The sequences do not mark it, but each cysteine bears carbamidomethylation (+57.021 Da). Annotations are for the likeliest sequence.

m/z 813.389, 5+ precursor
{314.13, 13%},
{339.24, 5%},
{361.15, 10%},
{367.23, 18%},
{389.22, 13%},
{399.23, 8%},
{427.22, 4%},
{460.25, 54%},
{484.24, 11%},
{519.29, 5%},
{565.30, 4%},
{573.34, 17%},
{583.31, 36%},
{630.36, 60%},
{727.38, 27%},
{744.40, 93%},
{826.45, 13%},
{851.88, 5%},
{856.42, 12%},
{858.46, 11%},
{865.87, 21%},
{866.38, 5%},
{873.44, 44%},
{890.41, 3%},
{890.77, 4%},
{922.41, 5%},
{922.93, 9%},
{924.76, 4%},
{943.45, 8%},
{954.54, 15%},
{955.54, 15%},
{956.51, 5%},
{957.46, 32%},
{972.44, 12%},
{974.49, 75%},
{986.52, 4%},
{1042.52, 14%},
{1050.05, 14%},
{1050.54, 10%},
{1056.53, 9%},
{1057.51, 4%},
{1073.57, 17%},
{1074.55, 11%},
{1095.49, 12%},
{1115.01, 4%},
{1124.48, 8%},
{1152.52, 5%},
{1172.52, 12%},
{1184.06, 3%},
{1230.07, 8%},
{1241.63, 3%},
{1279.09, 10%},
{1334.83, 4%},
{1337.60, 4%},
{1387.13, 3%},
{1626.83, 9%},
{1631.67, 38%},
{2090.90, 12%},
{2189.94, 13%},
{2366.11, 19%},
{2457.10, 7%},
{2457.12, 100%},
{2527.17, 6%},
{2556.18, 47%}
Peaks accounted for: nothing assigned
Putative peptide: unassigned

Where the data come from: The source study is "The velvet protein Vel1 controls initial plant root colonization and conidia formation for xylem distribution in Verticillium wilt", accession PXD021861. Taxonomy: Verticillium dahliae JR2. Sample conditions: strain: JR2; material: mycelium; medium: potato dextrose medium; time: 72 h growth; extract: GFP-Trap affinity pull-down. The proteins were cleaved with trypsin. Instrument used: Q Exactive HF. Charge deconvolution was applied to those fragments whose charge was readable.